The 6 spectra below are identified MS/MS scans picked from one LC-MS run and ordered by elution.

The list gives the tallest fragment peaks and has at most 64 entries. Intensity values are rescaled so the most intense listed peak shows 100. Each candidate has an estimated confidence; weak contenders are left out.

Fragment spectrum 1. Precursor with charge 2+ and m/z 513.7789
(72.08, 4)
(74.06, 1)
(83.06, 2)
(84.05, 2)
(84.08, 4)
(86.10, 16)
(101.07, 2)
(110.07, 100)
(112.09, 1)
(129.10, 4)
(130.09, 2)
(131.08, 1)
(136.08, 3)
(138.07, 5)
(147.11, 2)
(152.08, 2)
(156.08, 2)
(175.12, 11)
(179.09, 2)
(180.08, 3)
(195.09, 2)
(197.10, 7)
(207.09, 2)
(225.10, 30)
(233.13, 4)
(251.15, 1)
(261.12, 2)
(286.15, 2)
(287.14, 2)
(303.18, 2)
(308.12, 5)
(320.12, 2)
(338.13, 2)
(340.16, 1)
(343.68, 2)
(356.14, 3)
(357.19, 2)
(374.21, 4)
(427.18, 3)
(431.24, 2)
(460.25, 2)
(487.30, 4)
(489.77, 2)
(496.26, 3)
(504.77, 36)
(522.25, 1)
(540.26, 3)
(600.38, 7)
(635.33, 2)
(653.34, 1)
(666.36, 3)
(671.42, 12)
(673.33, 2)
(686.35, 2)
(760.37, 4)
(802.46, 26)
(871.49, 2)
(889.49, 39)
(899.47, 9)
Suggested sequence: HSMALIAQR 0.99
Cleavages seen: 8 of 8 | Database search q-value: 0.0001 | Order taken from the database: none
Interpreted peaks: y1+ at 175.12, y2+ at 303.18, y3+ at 374.21, y4+ at 487.30, y5+ at 600.38, y6+ at 671.42, y7+ at 802.46, y8+ at 889.49, b2+ at 225.10, b3+ at 356.14, b4+ at 427.18, b5+ at 540.26, b6+ at 653.34, y2-NH3+ at 286.15, y3-NH3+ at 357.19, y8-H2O+ at 871.49, b2-H2O+ at 207.09, b3-H2O+ at 338.13, b5-H2O+ at 522.25, b6-H2O+ at 635.33, a2+ at 197.10, precursor-H2O++ at 504.77, immonium Q-NH3 at 84.05, immonium L/I at 86.10, immonium Q at 101.07, immonium H at 110.07, immonium R-NH3 at 112.09

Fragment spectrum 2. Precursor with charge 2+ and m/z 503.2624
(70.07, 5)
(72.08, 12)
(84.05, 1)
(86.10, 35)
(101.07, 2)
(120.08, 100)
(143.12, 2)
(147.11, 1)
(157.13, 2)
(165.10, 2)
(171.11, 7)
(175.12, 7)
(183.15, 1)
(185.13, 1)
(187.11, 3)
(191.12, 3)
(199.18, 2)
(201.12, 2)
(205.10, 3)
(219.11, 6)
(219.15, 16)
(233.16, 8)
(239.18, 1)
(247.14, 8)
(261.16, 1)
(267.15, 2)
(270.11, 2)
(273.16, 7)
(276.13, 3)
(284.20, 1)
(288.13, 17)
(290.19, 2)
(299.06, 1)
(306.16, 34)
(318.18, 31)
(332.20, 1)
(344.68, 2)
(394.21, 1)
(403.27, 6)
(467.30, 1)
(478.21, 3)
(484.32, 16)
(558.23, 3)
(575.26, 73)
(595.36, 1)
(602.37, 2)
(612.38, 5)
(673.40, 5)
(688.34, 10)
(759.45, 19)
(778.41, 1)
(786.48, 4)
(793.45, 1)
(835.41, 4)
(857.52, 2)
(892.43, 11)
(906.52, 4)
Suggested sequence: LGFLPGDMR 0.99
Cleavages seen: 7 of 8 | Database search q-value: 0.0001 | Order taken from the database: G6-D7
Interpreted peaks: y1+ at 175.12, y2+ at 306.16, y4+ at 478.21, y5+ at 575.26, y5++ at 288.13, y6+ at 688.34, y6++ at 344.68, y7+ at 835.41, y8+ at 892.43, b2+ at 171.11, b3+ at 318.18, y5-NH3+ at 558.23, a2+ at 143.12, a3+ at 290.19, int GF at 205.10, int FL-CO at 233.16, int FL at 261.16, int PGD at 270.11, immonium P at 70.07, immonium L/I at 86.10, immonium F at 120.08

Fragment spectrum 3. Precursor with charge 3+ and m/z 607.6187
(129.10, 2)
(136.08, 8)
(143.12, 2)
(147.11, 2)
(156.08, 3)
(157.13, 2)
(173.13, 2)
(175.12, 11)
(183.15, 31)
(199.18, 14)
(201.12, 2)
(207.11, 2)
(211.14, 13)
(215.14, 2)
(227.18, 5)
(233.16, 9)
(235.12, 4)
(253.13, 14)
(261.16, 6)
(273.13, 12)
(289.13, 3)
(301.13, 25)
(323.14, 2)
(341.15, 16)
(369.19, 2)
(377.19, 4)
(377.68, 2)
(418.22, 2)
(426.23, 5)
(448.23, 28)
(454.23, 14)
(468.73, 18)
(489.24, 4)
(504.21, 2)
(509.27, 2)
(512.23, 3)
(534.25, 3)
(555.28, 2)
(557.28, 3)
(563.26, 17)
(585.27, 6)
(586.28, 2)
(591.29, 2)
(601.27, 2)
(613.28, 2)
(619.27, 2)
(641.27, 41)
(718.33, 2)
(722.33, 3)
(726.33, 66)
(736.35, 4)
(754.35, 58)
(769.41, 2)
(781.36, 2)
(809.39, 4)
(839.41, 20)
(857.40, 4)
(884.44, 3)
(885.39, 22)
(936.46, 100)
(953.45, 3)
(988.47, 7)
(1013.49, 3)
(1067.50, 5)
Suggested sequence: HYPGGEIMPIYDAAMR 0.99
Cleavages seen: 11 of 15 | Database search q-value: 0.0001 | Order taken from the database: H1-Y2, P3-G5, A14-M15
Interpreted peaks: y1+ at 175.12, y3+ at 377.19, y4+ at 448.23, y5+ at 563.26, y6+ at 726.33, y7+ at 839.41, y8+ at 936.46, y8++ at 468.73, y9+ at 1067.50, y9++ at 534.25, b2+ at 301.13, b5+ at 512.23, b6+ at 641.27, b7+ at 754.35, b7++ at 377.68, b8+ at 885.39, y2-NH3+ at 289.13, b7-H2O+ at 736.35, a2+ at 273.13, a6+ at 613.28, a8+ at 857.40, int PI-CO at 183.15, int PI at 211.14, int PGGE at 341.15, int PGGEI at 454.23, int PIYD at 489.24, int PGGEIM at 585.27, immonium Y at 136.08

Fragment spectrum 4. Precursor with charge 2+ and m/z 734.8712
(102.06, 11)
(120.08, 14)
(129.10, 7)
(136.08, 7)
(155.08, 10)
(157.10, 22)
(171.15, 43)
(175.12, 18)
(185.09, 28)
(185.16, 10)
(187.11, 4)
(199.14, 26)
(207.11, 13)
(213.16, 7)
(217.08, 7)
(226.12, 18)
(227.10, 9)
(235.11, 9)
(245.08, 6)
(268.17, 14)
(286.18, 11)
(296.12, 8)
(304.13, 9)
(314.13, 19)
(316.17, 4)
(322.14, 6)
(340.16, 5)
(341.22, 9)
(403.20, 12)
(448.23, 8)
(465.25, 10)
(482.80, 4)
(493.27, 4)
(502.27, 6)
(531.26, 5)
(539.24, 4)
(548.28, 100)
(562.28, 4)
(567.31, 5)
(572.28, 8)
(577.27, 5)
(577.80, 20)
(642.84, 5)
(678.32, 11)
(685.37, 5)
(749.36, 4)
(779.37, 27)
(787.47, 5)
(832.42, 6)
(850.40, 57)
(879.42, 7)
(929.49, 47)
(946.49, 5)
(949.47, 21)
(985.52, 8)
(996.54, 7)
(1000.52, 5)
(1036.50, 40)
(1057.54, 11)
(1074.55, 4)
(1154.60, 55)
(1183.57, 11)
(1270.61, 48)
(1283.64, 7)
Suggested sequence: VVSFSVATTESWR 0.99
Cleavages seen: 10 of 12 | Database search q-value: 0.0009 | Order taken from the database: S11-W12
Interpreted peaks: y1+ at 175.12, y3+ at 448.23, y4+ at 577.27, y5+ at 678.32, y6+ at 779.37, y7+ at 850.40, y8+ at 949.47, y9+ at 1036.50, y10+ at 1183.57, y11+ at 1270.61, b2+ at 199.14, b3+ at 286.18, b3-H2O+ at 268.17, b5-H2O+ at 502.27, a2+ at 171.15, int SFS-H2O at 304.13, int SFS at 322.14, immonium F at 120.08

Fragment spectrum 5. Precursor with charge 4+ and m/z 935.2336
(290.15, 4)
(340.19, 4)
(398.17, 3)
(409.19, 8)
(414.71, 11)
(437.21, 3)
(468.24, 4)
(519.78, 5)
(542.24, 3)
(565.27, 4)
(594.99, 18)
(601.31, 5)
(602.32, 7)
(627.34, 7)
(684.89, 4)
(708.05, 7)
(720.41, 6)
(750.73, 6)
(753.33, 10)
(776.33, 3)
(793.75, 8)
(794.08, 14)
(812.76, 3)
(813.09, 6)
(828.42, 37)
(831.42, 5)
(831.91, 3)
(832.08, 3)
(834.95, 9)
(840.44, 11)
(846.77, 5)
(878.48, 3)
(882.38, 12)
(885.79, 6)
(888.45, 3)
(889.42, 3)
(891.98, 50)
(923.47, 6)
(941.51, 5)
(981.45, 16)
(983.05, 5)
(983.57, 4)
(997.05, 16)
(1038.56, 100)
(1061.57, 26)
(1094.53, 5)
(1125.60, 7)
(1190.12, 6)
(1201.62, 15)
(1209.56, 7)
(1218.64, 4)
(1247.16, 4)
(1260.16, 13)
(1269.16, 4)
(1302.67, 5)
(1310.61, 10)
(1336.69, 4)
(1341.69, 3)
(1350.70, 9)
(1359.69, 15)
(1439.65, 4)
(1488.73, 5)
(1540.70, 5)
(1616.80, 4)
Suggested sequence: RHDLPRPFHVLATQNPLEQEGTYPLPEAQLDR 0.99
Cleavages seen: 17 of 31 | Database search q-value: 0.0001 | Order taken from the database: R1-D3, L4-L11, T13-Q14, P26-E27, A28-L30, D31-R32
Interpreted peaks: y2+ at 290.15, y5+ at 602.32, y7+ at 828.42, y7++ at 414.71, y8+ at 941.51, y9+ at 1038.56, y9++ at 519.78, y10+ at 1201.62, y10++ at 601.31, y11+ at 1302.67, y12+ at 1359.69, y13+ at 1488.73, y14+ at 1616.80, b3+ at 409.19, b11++ at 684.89, b12++ at 720.41, b14++ at 834.95, b15++ at 891.98, b15+++ at 594.99, b16+++ at 627.34, b17++ at 997.05, b18++ at 1061.57, b18+++ at 708.05, b19++ at 1125.60, b19+++ at 750.73, b20++ at 1190.12, b20+++ at 793.75, b21++ at 1218.64, b21+++ at 812.76, b22++ at 1269.16, b23++ at 1350.70, y12-H2O+ at 1341.69, b22-H2O++ at 1260.16, int PLE at 340.19, int PLEQ at 468.24, b20+++ isotope at 794.08, b21+++ isotope at 813.09

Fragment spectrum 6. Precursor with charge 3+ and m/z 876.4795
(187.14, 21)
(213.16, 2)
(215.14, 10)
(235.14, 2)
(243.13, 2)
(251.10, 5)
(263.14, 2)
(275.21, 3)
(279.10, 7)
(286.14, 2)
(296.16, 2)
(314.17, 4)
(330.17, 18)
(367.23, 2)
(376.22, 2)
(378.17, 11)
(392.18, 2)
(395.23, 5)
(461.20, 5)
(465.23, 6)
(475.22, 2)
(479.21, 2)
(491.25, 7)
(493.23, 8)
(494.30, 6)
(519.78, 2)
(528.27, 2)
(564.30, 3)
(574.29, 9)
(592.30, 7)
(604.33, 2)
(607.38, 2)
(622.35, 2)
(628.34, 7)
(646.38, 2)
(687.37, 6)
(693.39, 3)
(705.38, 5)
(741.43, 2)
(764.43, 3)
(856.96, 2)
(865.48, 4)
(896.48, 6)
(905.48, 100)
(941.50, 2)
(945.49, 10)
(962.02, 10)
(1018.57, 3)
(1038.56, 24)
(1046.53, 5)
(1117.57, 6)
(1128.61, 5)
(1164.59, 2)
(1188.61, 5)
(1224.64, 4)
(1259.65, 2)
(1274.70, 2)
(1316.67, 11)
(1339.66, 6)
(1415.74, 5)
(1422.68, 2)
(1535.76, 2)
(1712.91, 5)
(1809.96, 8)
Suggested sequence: TIDYVILPPSLVGAAATPSDEELKK 0.99
Cleavages seen: 16 of 24 | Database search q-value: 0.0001 | Order taken from the database: T1-I2, P9-L11, P18-D20, E21-L23
Interpreted peaks: y2+ at 275.21, y5+ at 646.38, y8+ at 945.49, y9+ at 1046.53, y10+ at 1117.57, y11+ at 1188.61, y12+ at 1259.65, y13+ at 1316.67, y14+ at 1415.74, y17+ at 1712.91, y17++ at 856.96, y18+ at 1809.96, y18++ at 905.48, y19++ at 962.02, y20++ at 1018.57, b2+ at 215.14, b3+ at 330.17, b4+ at 493.23, b5+ at 592.30, b6+ at 705.38, y18-H2O++ at 896.48, b4-H2O+ at 475.22, b5-H2O+ at 574.29, b6-H2O+ at 687.37, a2+ at 187.14, a4+ at 465.23, a5+ at 564.30, int VI at 213.16, int YV-CO at 235.14, int EL at 243.13, int DY-CO at 251.10, int YV at 263.14, int DY at 279.10, int TPS at 286.14, int YVI at 376.22, int DYV at 378.17, int IDY at 392.18, int LPPS at 395.23, int IDYV at 491.25, int PPSLV at 494.30

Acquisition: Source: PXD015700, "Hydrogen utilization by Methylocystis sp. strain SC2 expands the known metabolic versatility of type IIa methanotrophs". Origin (species): Methylocystis hydrogenophila. Proteins were cut into peptides with trypsin. Analysis was carried out on Q Exactive.